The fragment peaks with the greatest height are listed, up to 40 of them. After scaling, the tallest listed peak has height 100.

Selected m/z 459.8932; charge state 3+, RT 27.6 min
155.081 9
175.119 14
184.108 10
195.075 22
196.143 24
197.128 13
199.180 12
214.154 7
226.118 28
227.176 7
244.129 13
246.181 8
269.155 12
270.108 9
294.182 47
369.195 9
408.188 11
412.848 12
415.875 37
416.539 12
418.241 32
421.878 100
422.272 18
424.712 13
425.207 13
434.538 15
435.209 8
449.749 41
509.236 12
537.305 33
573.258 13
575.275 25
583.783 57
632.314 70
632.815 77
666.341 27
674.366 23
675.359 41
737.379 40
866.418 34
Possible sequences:
1. NPGDKEAEDKFK [0.99]
Monoisotopic mass: 1376.6572 Da
Matched intensity: 63%
Bond coverage: 8 of 11
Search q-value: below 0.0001
Protein match: Chaperone protein DnaJ (dnaJ, Q9HV44)
Location: 37-48
Species: Pseudomonas aeruginosa
Neutral mass: 1376.658 Da
Stretches of unproven order: G3-K5, F11-K12
Assigned peaks: 421.878 -> y_11³⁺; 632.815 -> y_11²⁺ isotope; 632.314 -> y_11²⁺; 583.783 -> y_10²⁺; 294.182 -> y_2; 737.379 -> y_6; 866.418 -> y_7; 537.305 -> y_4; 666.341 -> y_5; 575.275 -> y_10-NH3²⁺; 195.075 -> b_2-NH3; 422.272 -> y_3; 425.207 -> y_7-NH3²⁺; 244.129 -> int DK; 424.712 -> y_7-H2O²⁺; 269.155 -> y_4²⁺; 184.108 -> a_2; 270.108 -> int PGD; 369.195 -> y_6²⁺; 155.081 -> int PG

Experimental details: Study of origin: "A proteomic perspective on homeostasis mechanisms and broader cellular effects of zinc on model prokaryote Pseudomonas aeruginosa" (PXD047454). The sample was sourced from Pseudomonas aeruginosa PAO1. Recorded for this sample: material: cells; medium: M9 minimal medium; time: 16 h (mid-log phase). The proteins were cleaved with trypsin. Instrument = Q Exactive.